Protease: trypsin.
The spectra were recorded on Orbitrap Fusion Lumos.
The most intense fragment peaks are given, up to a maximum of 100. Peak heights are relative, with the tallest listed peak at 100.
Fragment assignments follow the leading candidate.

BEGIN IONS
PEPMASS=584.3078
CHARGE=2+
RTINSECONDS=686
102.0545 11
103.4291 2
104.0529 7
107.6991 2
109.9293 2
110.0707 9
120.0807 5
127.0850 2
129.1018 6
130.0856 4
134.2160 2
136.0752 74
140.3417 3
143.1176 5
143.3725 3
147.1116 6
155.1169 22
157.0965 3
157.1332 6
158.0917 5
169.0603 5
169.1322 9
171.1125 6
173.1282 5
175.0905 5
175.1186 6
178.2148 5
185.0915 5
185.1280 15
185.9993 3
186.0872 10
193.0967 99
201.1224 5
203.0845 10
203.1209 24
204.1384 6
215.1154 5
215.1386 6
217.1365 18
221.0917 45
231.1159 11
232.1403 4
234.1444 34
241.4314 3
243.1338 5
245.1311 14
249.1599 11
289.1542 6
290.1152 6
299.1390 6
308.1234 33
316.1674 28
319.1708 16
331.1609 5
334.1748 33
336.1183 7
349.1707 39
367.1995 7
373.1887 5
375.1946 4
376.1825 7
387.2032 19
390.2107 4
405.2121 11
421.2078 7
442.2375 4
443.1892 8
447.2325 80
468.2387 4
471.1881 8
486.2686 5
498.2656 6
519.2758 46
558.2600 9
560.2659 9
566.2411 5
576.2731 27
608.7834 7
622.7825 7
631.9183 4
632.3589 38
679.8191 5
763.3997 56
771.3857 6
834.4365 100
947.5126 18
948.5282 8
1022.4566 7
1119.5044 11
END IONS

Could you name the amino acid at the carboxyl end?
Lysine, symbol K.

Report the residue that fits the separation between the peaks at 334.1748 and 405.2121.
It works out to 71.0373, which fits alanine (A) (residue mass 71.0371).

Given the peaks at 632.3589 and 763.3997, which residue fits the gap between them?
A residue mass of 131.0405, that of methionine (M), matches the observed gap of 131.0408.

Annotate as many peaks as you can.
m/z 147.1116: y1
m/z 234.1444: y2
m/z 349.1707: y3
m/z 519.2758: y5
m/z 632.3589: y6
m/z 763.3997: y7
m/z 834.4365: y8
m/z 947.5126: y9
m/z 221.0917: b2
m/z 334.1748: b3
m/z 405.2121: b4
m/z 129.1018: y1-H2O
m/z 130.0856: y1-NH3
m/z 331.1609: y3-H2O
m/z 316.1674: b3-H2O
m/z 387.2032: b4-H2O
m/z 193.0967: a2
m/z 143.1176: AV-CO internal
m/z 157.1332: IA-CO internal
m/z 171.1125: AV internal
m/z 175.0905: AM-CO internal
m/z 185.1280: IA internal
m/z 203.0845: AM internal
m/z 217.1365: ML-CO internal
m/z 245.1311: ML internal
m/z 104.0529: immonium M
m/z 136.0752: immonium Y

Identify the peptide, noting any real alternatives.
* GYIAMLAVDSK: 99%

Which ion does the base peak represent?
Ion: y8. m/z: 834.4365. Corresponds to the last 8 residues (AMLAVDSK), charge 1+.

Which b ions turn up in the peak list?
b2, b3 and b4.

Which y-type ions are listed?
y1, y2, y3, y5, y6, y7, y8 and y9.

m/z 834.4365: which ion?
The ion observed at m/z 834.4365 is y8. It represents the last 8 residues (AMLAVDSK), charge 1+.